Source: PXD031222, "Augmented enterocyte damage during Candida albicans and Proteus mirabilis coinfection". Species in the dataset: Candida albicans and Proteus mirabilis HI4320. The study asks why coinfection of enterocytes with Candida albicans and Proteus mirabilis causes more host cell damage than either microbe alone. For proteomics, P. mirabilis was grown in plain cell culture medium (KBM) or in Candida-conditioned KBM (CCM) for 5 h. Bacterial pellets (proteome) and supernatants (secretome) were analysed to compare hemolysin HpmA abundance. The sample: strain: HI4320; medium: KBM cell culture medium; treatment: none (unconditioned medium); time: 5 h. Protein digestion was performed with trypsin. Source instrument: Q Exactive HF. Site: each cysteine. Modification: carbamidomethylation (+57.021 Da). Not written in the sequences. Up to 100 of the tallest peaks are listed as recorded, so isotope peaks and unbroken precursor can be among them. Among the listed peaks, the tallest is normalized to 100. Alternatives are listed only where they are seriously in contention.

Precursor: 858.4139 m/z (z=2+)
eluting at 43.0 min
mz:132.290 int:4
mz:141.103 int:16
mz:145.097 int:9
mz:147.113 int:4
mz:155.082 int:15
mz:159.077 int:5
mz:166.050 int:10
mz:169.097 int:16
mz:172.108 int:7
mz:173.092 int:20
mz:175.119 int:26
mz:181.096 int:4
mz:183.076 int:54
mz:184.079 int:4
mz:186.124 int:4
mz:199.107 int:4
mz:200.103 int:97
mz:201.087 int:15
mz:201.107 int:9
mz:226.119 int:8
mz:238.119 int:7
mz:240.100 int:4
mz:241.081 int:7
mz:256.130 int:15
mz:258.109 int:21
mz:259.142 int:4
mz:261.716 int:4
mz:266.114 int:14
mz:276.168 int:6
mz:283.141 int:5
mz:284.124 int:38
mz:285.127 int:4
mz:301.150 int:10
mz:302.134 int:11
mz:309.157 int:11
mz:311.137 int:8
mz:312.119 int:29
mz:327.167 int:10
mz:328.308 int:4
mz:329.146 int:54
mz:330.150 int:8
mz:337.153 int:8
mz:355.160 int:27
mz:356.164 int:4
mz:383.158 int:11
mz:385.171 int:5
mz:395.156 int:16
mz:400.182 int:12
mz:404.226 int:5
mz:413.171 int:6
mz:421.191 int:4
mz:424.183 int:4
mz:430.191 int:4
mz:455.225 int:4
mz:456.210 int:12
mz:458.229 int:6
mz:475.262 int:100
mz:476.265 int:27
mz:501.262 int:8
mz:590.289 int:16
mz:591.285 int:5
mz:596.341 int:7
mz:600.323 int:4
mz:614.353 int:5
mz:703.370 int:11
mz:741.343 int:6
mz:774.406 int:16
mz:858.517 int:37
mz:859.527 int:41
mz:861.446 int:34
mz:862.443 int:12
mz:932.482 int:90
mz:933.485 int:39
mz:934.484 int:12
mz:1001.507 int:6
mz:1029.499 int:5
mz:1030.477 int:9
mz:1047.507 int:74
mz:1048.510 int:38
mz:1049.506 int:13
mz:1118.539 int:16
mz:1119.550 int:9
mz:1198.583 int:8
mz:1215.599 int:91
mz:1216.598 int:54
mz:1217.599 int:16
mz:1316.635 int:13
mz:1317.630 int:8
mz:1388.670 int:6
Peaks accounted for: 175.12 [y1 +R] | 276.17 [y2 +T] | 404.23 [y3 +Q] | 475.26 [y4 +A] | 590.29 [y5 +D] | 703.37 [y6 +L] | 774.41 [y7 +A] | 861.45 [y8 +S] | 932.48 [y9 +A] | 1047.51 [y10 +N[Deamidated]] | 1118.54 [y11 +A] | 1215.60 [y12 +P] | 1316.64 [y13 +T] | 200.10 [b2 +AQ] | 329.15 [b3 +E] | 400.18 [b4 +A] | 259.14 [y2-17] | 1029.50 [y10-18] | 1030.48 [y10-17] | 1198.58 [y12-17] | 183.08 [b2-17] | 311.14 [b3-18] | 312.12 [b3-17] | 383.16 [b4-17] | 172.11 [a2] | 301.15 [a3] | 141.10 [int(PA-28)] | 145.10 [int(AT-28)] | 155.08 [int(AT-18)] | 159.08 [int(AS)] | 169.10 [int(PA)] | 173.09 [int(AT)] | 181.10 [int(TP-18)] | 199.11 [int(TP)] | 201.09 [int(EA)] | 240.10 [int(QE-18)] | 258.11 [int(QE)] | 284.12 [int(PAN[Deamidated])] | 302.13 [int(EAT)] | 355.16 [int(PAN[Deamidated]A)] | 385.17 [int(TPAN[Deamidated])] | 430.19 [int(QEAT)] | 184.08 [b2-17 13C] | 201.11 [b2 13C] | 285.13 [int(PAN[Deamidated]) 13C] | 330.15 [b3 13C] | 356.16 [int(PAN[Deamidated]A) 13C] | 476.27 [y4 13C] | 862.44 [y8 13C] | 933.49 [y9 13C] | 934.48 [y9 13C2] | 1048.51 [y10 13C] | 1049.51 [y10 13C2] | 1119.55 [y11 13C] | 1216.60 [y12 13C] | 1217.60 [y12 13C2] | 1317.63 [y13 13C]
Possible identities:
1. AQEATPAN[Deamidated]ASALDAQTR - firm
Monoisotopic mass: 1714.8122 Da; Mass error: +0.6 ppm; Bonds covered: 15 of 16; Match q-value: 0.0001; From protein: Fumarate reductase flavoprotein subunit (frdA, B4EWY7); Position in protein: 415-431; Organism: Proteus mirabilis; Order not fixed by the main ion series: A1-Q2